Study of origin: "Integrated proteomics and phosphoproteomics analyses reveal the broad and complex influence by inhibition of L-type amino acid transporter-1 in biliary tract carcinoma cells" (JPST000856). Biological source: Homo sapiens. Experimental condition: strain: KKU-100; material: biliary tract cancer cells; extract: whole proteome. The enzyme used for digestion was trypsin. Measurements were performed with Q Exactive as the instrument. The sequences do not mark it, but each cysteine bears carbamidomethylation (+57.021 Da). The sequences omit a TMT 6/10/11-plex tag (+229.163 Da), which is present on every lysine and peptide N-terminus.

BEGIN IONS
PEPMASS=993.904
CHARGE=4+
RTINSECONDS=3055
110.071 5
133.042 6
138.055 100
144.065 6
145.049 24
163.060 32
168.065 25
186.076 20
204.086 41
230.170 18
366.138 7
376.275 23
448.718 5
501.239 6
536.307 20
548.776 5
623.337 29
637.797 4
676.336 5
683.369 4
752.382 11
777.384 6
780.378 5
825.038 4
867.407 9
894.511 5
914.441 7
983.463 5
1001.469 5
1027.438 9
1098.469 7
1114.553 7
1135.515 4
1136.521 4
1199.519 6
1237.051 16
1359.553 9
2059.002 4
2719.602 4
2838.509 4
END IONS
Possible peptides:
#1 N(+1702.58)ETHSICTACDESCK | 0.90
Molecular formula: C148[13C]8H256N26[15N]2O84S3
Theoretical neutral mass: 3971.5992 Da
Intensity explained: 73%
Cleavages seen: 9 of 14
Protein's organism: Homo sapiens
Neutral mass: 3971.587 Da
Residues the ladder does not order: N1-I6
Annotation: 110.071 -> imm(H) | 133.042 -> imm(C(cam)) | 138.055 -> HexNAc fragment | 144.065 -> HexNAc fragment | 168.065 -> HexNAc-2H2O | 186.076 -> HexNAc-H2O | 204.086 -> HexNAc | 230.170 -> intact tag | 366.138 -> HexHexNAc | 376.275 -> y_1 | 536.307 -> y_2 | 623.337 -> y_3 | 752.382 -> y_4 | 780.378 -> b_5-H2O | 825.038 -> Y1+++ | 867.407 -> y_5 | 1027.438 -> y_6 | 1098.469 -> y_7 | 1135.515 -> Y0++ | 1199.519 -> y_8 | 1237.051 -> Y1++ | 1359.553 -> y_9